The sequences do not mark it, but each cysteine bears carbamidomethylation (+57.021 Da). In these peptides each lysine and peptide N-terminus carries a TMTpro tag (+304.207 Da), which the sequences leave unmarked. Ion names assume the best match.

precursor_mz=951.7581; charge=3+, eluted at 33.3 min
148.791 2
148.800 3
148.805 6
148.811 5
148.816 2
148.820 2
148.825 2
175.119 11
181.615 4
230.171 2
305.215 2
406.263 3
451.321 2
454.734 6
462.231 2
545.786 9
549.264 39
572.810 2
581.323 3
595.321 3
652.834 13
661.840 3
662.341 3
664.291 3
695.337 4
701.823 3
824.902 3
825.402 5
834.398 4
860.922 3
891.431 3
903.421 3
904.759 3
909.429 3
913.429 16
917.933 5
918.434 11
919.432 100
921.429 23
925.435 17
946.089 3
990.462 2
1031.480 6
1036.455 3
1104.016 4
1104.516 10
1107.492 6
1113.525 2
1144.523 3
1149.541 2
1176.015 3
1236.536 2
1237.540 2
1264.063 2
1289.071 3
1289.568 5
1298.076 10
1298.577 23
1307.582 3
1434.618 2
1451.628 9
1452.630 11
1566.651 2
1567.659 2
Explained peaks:
175.12 → y1
462.23 → y4
549.26 → y5
664.29 → y6
834.40 → y8
921.43 → y9
1036.46 → y10
1107.49 → y11
1236.54 → y12
1451.63 → y14
1566.65 → y15
406.26 → b1
695.34 → b3
454.73 → b5^2
701.82 → b9^2
903.42 → y9-H2O
891.43 → b5-NH3
545.79 → b7-H3PO4^2
595.32 → b8-H3PO4^2
652.83 → b9-H3PO4^2
824.90 → b12-H3PO4^2
917.93 → b14-H3PO4^2
1104.02 → b18-H3PO4^2
946.09 → parent-NH3^3
305.22 → tag ion
825.40 → b12-H3PO4^2+i
918.43 → b14-H3PO4^2+i
1237.54 → y12+i
1452.63 → y14+i
1567.66 → y15+i
Sequence: TCEGRLS[Phospho]VDSQEADSGLDSGTER (prob. 0.99)
Modifications: phosphorylation on S7; Monoisotopic mass: 2852.2456 Da; Error: +2.4 ppm; Precursor neutral mass: 2852.252 Da; Order not fixed by the main ion series: C2-E3, G4-R5, L6-V8, S10-Q11, G16-L17, G20-E22

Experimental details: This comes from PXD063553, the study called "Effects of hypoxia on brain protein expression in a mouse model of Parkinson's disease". The sample originates from Mus musculus. Recorded for this sample: strain: C57BL/6J; material: substantia nigra; extract: phosphopeptide enrichment (Fe-NTA); method: TMTpro multiplex, Orbitrap LC-MS/MS; mixed conditions: alpha-synuclein monomer or preformed fibril injection, normoxia (21% oxygen) or hypoxia (11% oxygen). The peptides come from proteins digested with trypsin. Fragmentation by HCD.